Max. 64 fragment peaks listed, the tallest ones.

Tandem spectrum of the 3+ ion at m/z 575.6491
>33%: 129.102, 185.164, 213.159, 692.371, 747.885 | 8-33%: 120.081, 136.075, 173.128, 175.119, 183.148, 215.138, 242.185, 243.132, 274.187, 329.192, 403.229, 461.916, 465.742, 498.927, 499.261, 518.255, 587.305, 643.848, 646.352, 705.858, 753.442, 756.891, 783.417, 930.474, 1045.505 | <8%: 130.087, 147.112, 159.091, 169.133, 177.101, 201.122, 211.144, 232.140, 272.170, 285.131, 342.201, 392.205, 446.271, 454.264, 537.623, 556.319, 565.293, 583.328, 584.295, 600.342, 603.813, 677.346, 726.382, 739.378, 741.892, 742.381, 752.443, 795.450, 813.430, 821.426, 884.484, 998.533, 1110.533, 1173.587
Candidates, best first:
* VIEPLKDFHKDEVR [99%]
Cleavages seen: 13 of 13; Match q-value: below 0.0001; Species: Homo sapiens; Residues whose order the peaks leave open: none
Assignments: 185.164 a2, 692.371 y11²⁺, 747.885 y12-H2O²⁺, 213.159 b2, 274.187 y2, 120.081 Imm-F, 756.891 y12²⁺, 175.119 y1, 646.352 y5, 587.305 y9²⁺, 461.916 y11³⁺, 1045.505 y8, 518.255 y4, 465.742 y7²⁺, 930.474 y7, 403.229 y3, 183.148 int(PL-CO), 783.417 y6, 643.848 y10²⁺, 243.132 int(IE), 215.138 int(IE-CO), 242.185 int(LK), 813.430 y13²⁺, 454.264 int(PLKD), 392.205 y6²⁺, 342.201 b3, 1173.587 y9, 211.144 int(PL), 285.131 int(FH), 726.382 b12²⁺, 795.450 b7

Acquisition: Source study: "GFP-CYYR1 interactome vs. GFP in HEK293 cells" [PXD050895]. This sample is of Homo sapiens origin. Experimental condition: strain: HEK293; material: cell lysate; extract: GFP-Trap affinity pull-down. Enzyme: trypsin. Instrument and fragmentation method: Q Exactive HF-X, HCD.